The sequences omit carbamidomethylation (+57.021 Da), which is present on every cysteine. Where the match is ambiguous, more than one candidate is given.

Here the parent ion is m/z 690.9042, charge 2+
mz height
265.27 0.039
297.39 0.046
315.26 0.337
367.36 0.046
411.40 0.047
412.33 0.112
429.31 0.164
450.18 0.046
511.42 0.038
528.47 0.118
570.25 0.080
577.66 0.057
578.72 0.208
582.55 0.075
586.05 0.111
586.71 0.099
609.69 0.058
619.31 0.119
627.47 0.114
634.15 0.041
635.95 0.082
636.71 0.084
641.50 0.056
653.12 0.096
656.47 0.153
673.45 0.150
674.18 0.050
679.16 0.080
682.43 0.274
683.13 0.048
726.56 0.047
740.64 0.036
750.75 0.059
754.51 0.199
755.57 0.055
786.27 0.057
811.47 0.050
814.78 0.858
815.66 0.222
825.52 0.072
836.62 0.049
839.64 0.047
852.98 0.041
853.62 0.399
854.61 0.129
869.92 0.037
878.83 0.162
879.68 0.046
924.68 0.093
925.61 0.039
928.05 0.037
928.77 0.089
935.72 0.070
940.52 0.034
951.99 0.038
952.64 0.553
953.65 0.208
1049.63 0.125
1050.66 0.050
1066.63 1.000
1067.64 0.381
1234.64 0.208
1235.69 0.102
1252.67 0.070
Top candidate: NLGREALVVNPAK, probability 99%
Modified residues: none; Elemental formula: C60H105N19O18; Precursor mass error: +3.9 ppm; Share of listed intensity explained: 57%; Bond coverage: 9 of 12; Source protein: Nitrogenase molybdenum-iron protein beta chain (GGE66_006885, A0A7W9ZZT6); Taxon: Rhizobium leguminosarum; Measured neutral mass: 1379.794 Da
Annotation: 315.26 = y3, 411.40 = y4-H2O, 412.33 = y4-NH3, 429.31 = y4, 511.42 = y5-NH3, 528.47 = y5, 570.25 = b5, 577.66 = y11^2, 627.47 = y6, 634.15 = y12^2, 641.50 = b6, 726.56 = a7, 740.64 = y7, 754.51 = b7, 755.57 = b7 M+1, 825.52 = a8, 836.62 = b8-NH3, 853.62 = b8, 854.61 = b8 M+1, 924.68 = a9, 935.72 = b9-NH3, 952.64 = b9, 953.65 = b9 M+1, 1049.63 = b10-NH3, 1050.66 = b10-NH3 M+1, 1066.63 = b10, 1067.64 = b10 M+1, 1234.64 = b12, 1235.69 = b12 M+1

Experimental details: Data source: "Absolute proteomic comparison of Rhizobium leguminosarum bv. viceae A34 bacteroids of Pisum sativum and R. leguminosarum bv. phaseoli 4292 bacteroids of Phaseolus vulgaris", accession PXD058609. Conditions of this sample: material: root nodule bacteroids. Proteolytic enzyme: trypsin. The peptide ions were fragmented by CID; the mass spectrometer was LTQ Orbitrap. MS2 resolution: low (0.5 m/z tolerance).